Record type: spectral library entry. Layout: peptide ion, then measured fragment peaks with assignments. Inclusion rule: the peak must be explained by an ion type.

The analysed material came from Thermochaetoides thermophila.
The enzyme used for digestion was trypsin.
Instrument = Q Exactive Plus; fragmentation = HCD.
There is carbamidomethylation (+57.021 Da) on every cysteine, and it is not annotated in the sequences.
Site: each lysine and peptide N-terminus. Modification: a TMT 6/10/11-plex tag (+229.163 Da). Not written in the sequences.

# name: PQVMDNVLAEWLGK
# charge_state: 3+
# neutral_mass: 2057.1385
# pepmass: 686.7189
| peak_mz | Relative | annotation |
| --- | --- | --- |
| 104.052 | 0.025 | Imm-M |
| 157.133 | 0.028 | int. LA-CO |
| 159.091 | 0.367 | Imm-W |
| 185.128 | 0.043 | int. LA |
| 201.087 | 0.057 | int. AE |
| 230.076 | 0.045 | int. DN |
| 230.170 | 0.103 | cleaved tag |
| 314.170 | 0.042 | int. LAE |
| 361.117 | 0.037 | int. MDN |
| 376.275 | 0.239 | y1 |
| 433.296 | 1.000 | y2 |
| 546.380 | 0.434 | y3 |
| 554.348 | 0.134 | b3 |
| 732.460 | 0.228 | y4 |
| 800.416 | 0.162 | b5 |
| 843.486 | 0.031 | y5-H2O |
| 861.503 | 0.110 | y5 |
| 914.458 | 0.574 | b6 |
| 932.540 | 0.150 | y6 |
| 985.528 | 0.046 | a7 |
| 996.504 | 0.029 | b7-NH3 |
| 1013.527 | 0.540 | b7 |
| 1045.616 | 0.039 | y7 |
| 1126.610 | 0.112 | b8 |
| 1197.649 | 0.077 | b9 |
| 1326.690 | 0.303 | b10 |
END
Posterior probability: 99%

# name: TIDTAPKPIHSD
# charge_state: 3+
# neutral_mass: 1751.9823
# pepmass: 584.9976
| peak_mz | Relative | annotation |
| --- | --- | --- |
| 110.071 | 0.420 | Imm-H |
| 221.076 | 0.042 | y2 |
| 225.098 | 0.069 | int. HS |
| 230.170 | 0.215 | cleaved tag |
| 331.217 | 0.043 | b1 |
| 340.124 | 0.130 | y3-H2O |
| 348.201 | 0.043 | int. PIH |
| 358.135 | 0.290 | y3 |
| 444.302 | 0.046 | b2 |
| 455.317 | 0.116 | int. PK |
| 511.794 | 0.084 | y7++ |
| 550.259 | 0.033 | y5-H2O |
| 559.328 | 0.283 | b3 |
| 568.271 | 0.158 | y5 |
| 578.997 | 0.169 | p-H2O+++ |
| 593.365 | 1.000 | b7++ |
| 597.836 | 0.033 | y9++ |
| 627.401 | 0.046 | int. TAPK |
| 641.892 | 0.055 | b8++ |
| 642.360 | 0.056 | b4-H2O |
| 660.376 | 0.190 | b4 |
| 665.455 | 0.066 | int. PKPI |
| 698.433 | 0.645 | b9++ |
| 703.419 | 0.039 | a5 |
| 713.405 | 0.033 | b5-H2O |
| 731.413 | 0.261 | b5 |
| 1022.580 | 0.067 | y7 |
END
Posterior probability: 99%

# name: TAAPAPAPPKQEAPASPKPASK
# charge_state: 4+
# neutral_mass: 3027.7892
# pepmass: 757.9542
| peak_mz | Relative | annotation |
| --- | --- | --- |
| 169.097 | 0.038 | int. AP |
| 230.170 | 0.253 | cleaved tag |
| 331.217 | 0.112 | b1 |
| 402.254 | 0.173 | b2 |
| 445.296 | 0.065 | a3 |
| 463.307 | 0.037 | y2 |
| 473.291 | 0.515 | b3 |
| 543.357 | 0.257 | y6++ |
| 586.873 | 0.082 | y7++ |
| 613.386 | 0.051 | y4-H2O |
| 631.397 | 0.405 | y4 |
| 641.381 | 0.364 | b5 |
| 670.918 | 0.189 | y9++ |
| 680.920 | 0.085 | b10++ |
| 706.437 | 0.123 | y10++ |
| 708.431 | 0.046 | y14+++ |
| 740.782 | 1.000 | y15+++ |
| 744.951 | 0.051 | b11++ |
| 745.452 | 0.052 | b11++ iso1 |
| 753.453 | 0.089 | p-H2O++++ |
| 753.702 | 0.137 | p-NH3++++ |
| 753.951 | 0.107 | p-NH3++++ iso1 |
| 770.960 | 0.060 | y11++ |
| 781.476 | 0.138 | a7 |
| 796.811 | 0.276 | y17+++ |
| 800.139 | 0.269 | b18+++ |
| 809.471 | 0.596 | b7 |
| 834.988 | 0.055 | y12++ |
| 844.990 | 0.146 | b13++ |
| 852.841 | 0.327 | y19+++ |
| 876.522 | 0.085 | y20+++ |
| 880.512 | 0.045 | int. PPKQEA |
| 900.198 | 0.043 | y21+++ |
| 929.033 | 0.062 | b15++ |
| 963.553 | 0.044 | b16-H2O++ |
| 972.549 | 0.086 | b16++ |
| 1013.616 | 0.040 | y13++ |
| 1062.141 | 0.159 | y14++ |
| 1085.708 | 0.061 | y6 |
| 1110.668 | 0.238 | y15++ |
| 1194.713 | 0.066 | y17++ |
| 1278.761 | 0.040 | y19++ |
| 1340.829 | 0.044 | y9 |
END
Posterior probability: 99%

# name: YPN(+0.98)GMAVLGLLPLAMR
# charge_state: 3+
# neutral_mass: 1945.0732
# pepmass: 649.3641
| peak_mz | Relative | annotation |
| --- | --- | --- |
| 104.053 | 0.101 | Imm-M |
| 143.117 | 0.025 | int. AV-CO |
| 171.112 | 0.030 | int. AV |
| 175.118 | 0.081 | y1 |
| 183.148 | 0.025 | int. LP-CO |
| 211.143 | 0.032 | int. LP |
| 230.170 | 0.052 | cleaved tag |
| 270.181 | 0.019 | int. VLG |
| 282.180 | 0.071 | int. PLA |
| 284.196 | 0.061 | int. AVL |
| 294.169 | 0.077 | y5++ |
| 360.169 | 0.035 | y3-NH3 |
| 377.194 | 0.039 | y3 |
| 393.232 | 0.091 | b1 |
| 413.222 | 0.022 | int. PLAM |
| 570.306 | 0.081 | y5-NH3 |
| 587.332 | 0.772 | y5 |
| 605.311 | 0.112 | b3 |
| 662.333 | 0.360 | b4 |
| 700.416 | 0.244 | y6 |
| 765.377 | 0.052 | a5 |
| 793.373 | 0.497 | b5 |
| 813.500 | 0.165 | y7 |
| 836.414 | 0.088 | a6 |
| 846.399 | 0.019 | b6-H2O |
| 864.410 | 1.000 | b6 |
| 870.520 | 0.906 | y8 |
| 935.485 | 0.038 | a7 |
| 963.478 | 0.479 | b7 |
| 983.605 | 0.372 | y9 |
| 1082.672 | 0.038 | y10 |
| 1133.583 | 0.189 | b9 |
| 1246.663 | 0.051 | b10 |
END
Posterior probability: 98%